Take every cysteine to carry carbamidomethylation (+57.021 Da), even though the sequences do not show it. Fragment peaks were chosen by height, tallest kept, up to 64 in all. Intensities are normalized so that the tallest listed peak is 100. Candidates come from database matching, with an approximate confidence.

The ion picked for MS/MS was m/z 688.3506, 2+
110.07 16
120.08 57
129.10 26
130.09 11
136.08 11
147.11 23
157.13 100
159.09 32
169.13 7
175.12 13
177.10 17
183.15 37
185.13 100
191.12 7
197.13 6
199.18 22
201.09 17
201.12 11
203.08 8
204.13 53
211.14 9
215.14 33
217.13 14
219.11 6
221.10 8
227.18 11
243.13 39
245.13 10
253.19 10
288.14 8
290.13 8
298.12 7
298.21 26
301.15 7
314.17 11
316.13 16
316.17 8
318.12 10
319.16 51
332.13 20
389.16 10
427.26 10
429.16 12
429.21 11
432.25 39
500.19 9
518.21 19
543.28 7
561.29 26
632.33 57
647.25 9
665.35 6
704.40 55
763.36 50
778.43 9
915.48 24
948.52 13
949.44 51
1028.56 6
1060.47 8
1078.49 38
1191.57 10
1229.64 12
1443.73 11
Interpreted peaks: 147.11: y1 | 204.13: y2 | 319.16: y3 | 432.25: y4 | 561.29: y5 | 632.33: y6 | 763.36: y7 | 949.44: y8 | 1078.49: y9 | 1191.57: y10 | 185.13: b2 | 298.21: b3 | 427.26: b4 | 129.10: y1-H2O | 130.09: y1-NH3 | 301.15: y3-H2O | 543.28: y5-H2O | 1060.47: y9-H2O | 157.13: a2 | 199.18: int LI-CO | 201.09: int AE | 203.08: int MA | 215.14: int IE-CO | 227.18: int LI | 243.13: int IE | 288.14: int EW-CO | 290.13: int WM-CO | 298.12: int EW-H2O | 314.17: int AEI | 316.13: int EW | 318.12: int WM | 332.13: int MAE | 389.16: int WMA | 518.21: int EWMA | 159.09: imm W
Leading candidate: ALIEWMAEIDGK
How sure: 0.99
Modified residues: none
Monoisotopic mass: 1374.6853 Da
Bond coverage: 10 of 11
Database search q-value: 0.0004
Neutral mass: 1374.687 Da

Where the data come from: The study's record names Spodoptera frugiperda and Trichoplusia ni. Conditions of this sample: strain: Sf21; material: cells; extract: tryptic peptides, high pH reversed-phase prefractionated; method: MaxQuant Andromeda peak list, HCD FTMS. Peptides were generated by digestion with trypsin. Fragment peaks have been charge-reduced to 1+ wherever their charge could be determined.